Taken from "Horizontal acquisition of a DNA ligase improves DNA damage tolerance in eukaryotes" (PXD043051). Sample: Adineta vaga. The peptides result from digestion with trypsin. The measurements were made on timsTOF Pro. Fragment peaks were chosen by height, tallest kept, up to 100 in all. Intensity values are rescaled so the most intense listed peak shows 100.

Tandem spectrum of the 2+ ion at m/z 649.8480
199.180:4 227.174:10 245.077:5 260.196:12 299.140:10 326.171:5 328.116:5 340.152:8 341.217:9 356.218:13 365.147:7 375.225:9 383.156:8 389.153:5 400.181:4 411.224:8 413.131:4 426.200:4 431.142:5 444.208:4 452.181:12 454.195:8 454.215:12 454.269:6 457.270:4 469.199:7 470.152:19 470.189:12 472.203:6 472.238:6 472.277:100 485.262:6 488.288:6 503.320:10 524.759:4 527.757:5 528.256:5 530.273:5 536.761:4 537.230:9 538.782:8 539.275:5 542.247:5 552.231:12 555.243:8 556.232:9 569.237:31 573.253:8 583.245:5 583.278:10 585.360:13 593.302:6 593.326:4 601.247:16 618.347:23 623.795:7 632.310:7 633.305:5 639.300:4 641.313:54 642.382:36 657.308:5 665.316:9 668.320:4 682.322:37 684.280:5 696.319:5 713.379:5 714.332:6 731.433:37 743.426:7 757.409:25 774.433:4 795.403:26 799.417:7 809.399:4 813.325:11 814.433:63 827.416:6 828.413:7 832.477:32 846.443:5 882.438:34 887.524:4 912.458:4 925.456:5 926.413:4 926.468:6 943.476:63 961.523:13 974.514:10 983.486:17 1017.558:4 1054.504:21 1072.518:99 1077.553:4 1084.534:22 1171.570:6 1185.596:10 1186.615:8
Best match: LIEEGDGLPDLK (near certain)
Molecular formula: C57H95N13O21
Calculated mass: 1297.6765 Da
Matched intensity: 43%
Cleavages seen: 10 of 11
Residues whose order the peaks leave open: L11-K12
Fragment assignments:
260.196	y2 +LK
375.225	y3 +D
472.277	y4 +P
585.360	y5 +L
642.382	y6 +G
757.409	y7 +D
814.433	y8 +G
943.476	y9 +E
472.238	y9++
1072.518	y10 +E
536.761	y10++
1185.596	y11 +I
593.302	y11++
227.174	b2 +LI
356.218	b3 +E
485.262	b4 +E
657.308	b6 +GD
714.332	b7 +G
827.416	b8 +L
454.269	y4-H2O
925.456	y9-H2O
1054.504	y10-H2O
527.757	y10-H2O++
528.256	y10-NH3++
639.300	b6-H2O
696.319	b7-H2O
809.399	b8-H2O
199.180	a2
799.417	a8
326.171	internal LPD
431.142	internal EEGD